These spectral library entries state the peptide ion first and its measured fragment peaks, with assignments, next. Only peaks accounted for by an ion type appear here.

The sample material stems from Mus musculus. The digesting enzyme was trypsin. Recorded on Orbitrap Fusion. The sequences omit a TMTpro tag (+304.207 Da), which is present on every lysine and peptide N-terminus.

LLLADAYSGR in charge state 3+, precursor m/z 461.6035
	136.076:32% "Imm-Y"
	158.093:15% "y1-NH3"
	159.077:9% "AD-CO internal"
	175.119:9% "y1"
	187.072:7% "AD internal"
	215.114:7% "y2-NH3"
	232.141:9% "y2"
	302.147:11% "y3-NH3"
	305.215:16% "cleaved tag"
	319.173:17% "y3"
	390.305:24% "a1"
	418.300:91% "b1"
	482.237:32% "y4"
	503.391:11% "a2"
	531.384:100% "b2"
	553.275:43% "y5"
	644.469:14% "b3"
	668.302:30% "y6"
	739.340:17% "y7"
	830.530:7% "b5"
Match confidence: secure

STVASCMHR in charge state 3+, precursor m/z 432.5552
	110.072:32% "Imm-H"
	158.093:11% "y1-NH3"
	175.119:53% "y1"
	269.108:10% "MH internal"
	295.153:15% "y2-NH3"
	305.216:23% "cleaved tag"
	364.254:8% "a1"
	372.117:6% "CMH internal"
	392.248:53% "b1"
	443.221:12% "y3"
	465.301:19% "a2"
	475.285:44% "b2-H2O"
	493.296:100% "b2"
	546.230:25% "y4"
	564.369:10% "a3"
	592.366:21% "b3"
	616.234:7% "y5-NH3"
	633.262:40% "y5"
	704.299:38% "y6"
Match confidence: secure